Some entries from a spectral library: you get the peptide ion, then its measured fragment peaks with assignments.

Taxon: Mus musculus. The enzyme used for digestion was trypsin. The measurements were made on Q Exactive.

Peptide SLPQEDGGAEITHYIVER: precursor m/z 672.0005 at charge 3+
```text
(2030.121,14%)
(1588.761,13%) [y14]
(1344.701,15%) [y12]
(1293.741,38%)
(1159.608,18%) [y9]
(1030.571,35%) [y8]
(917.487,75%) [y7]
(907.432,31%) [y16++]
(893.977,13%)
(869.469,13%)
(850.404,42%) [y15-NH3++]
(846.452,12%)
(816.435,57%) [y6]
(794.884,47%) [y14++]
(785.880,33%) [y14-H2O++]
(730.862,37%)
(730.360,19%) [y13++]
(717.323,11%)
(686.419,12%)
(679.378,100%) [y5]
(639.380,11%)
(615.831,14%) [y10++]
(605.964,67%)
(605.296,82%) [y16+++]
(603.375,14%)
(599.953,14%)
(588.278,14%)
(583.258,11%)
(568.347,33%)
(566.940,13%)
(559.747,10%)
(516.314,32%) [y4]
(493.205,16%)
(470.188,12%) [PQED internal]
(465.210,10%)
(459.244,13%) [y7++]
(438.270,13%)
(424.145,11%)
(409.223,12%)
(408.721,12%) [y6++]
(403.228,18%) [y3]
(355.161,19%) [PQE internal]
(325.187,41%)
(315.131,10%) [GGAE internal]
(310.140,11%)
(304.162,10%) [y2]
(267.108,13%)
(244.166,56%)
(244.093,9%)
(243.134,9%) [EI internal]
(228.134,13%)
(226.118,50%) [PQ internal]
(221.103,12%)
(201.124,9%) [b2]
(200.140,55%)
(198.123,11%) [PQ-CO internal]
(197.129,7%)
(175.119,20%) [y1]
(173.129,81%) [a2]
(147.113,8%)
(143.118,9%)
(136.311,6%)
(136.076,19%) [imm Y]
(130.087,7%)
```
Confidence in the match: near certain